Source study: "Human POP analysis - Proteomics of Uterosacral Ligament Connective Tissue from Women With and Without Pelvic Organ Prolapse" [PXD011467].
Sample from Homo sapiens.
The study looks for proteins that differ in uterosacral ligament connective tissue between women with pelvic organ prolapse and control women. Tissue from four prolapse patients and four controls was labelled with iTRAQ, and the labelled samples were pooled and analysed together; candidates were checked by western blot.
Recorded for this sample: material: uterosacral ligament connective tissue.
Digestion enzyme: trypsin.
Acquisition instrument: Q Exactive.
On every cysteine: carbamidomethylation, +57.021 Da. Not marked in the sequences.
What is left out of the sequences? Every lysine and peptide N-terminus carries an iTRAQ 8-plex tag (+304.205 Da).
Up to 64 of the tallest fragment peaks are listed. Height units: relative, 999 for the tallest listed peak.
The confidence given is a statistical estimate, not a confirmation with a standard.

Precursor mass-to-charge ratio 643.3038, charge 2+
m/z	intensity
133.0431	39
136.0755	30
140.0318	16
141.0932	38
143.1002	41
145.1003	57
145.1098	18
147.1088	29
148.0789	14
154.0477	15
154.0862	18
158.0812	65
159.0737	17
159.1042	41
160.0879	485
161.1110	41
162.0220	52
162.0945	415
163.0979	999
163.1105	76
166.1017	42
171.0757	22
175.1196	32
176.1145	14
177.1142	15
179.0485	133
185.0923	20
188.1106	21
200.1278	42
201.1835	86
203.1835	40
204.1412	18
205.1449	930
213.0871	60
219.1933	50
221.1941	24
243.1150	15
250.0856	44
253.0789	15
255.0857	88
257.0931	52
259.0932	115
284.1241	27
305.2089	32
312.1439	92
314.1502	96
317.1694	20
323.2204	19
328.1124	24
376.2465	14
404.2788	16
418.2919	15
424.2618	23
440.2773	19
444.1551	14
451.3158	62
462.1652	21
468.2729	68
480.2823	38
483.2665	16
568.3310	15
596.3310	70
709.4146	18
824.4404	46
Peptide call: YQIDPDAC
Confidence: favoured
Peak labels: 133.0431 [imm(C(cam))] | 136.0755 [imm(Y)] | 179.0485 [y1] | 250.0856 [y2] | 305.2089 [cleaved tag] | 440.2773 [a1] | 444.1551 [y4-H2O] | 462.1652 [y4] | 468.2729 [b1] | 568.3310 [a2] | 596.3310 [b2] | 709.4146 [b3] | 824.4404 [b4]